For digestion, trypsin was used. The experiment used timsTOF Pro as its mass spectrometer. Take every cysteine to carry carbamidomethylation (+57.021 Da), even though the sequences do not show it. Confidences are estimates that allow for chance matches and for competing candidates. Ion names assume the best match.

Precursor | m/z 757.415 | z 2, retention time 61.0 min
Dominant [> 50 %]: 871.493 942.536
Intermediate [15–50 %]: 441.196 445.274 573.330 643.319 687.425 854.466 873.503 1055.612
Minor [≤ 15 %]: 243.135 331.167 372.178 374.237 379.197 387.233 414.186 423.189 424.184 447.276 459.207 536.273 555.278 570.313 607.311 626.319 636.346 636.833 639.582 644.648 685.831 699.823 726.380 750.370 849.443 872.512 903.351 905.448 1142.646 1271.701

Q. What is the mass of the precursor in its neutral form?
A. 1512.815 Da. Working: subtract the proton mass 1.00728 from the m/z, then multiply by 2.

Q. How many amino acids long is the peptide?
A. 14 amino acid residues.

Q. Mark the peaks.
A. 243.135 is b(2); 372.178 is b(3); 374.237 is y(3); 441.196 is b(4)-H2O; 445.274 is y(4); 459.207 is b(4); 573.330 is y(5); 636.346 is y(12)^2+; 643.319 is b(6); 854.466 is y(8)-NH3; 871.493 is y(8); 942.536 is y(9); 1055.612 is y(10); 1142.646 is y(11); 1271.701 is y(12)

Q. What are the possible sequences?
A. ELESLAGQLQAQVK
Conf.: 99%

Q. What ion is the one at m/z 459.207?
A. m/z 459.207 is labelled b(4), which refers to the first 4 residues (ELES), charge 1+.

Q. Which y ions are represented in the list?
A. y3, y4, y5, y8, y9, y10, y11 and y12.

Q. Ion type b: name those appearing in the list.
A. b2, b3, b4 and b6.

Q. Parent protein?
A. Golgin A2 (GOLGA2, A0A3Q1LTM9), residues 508 to 521.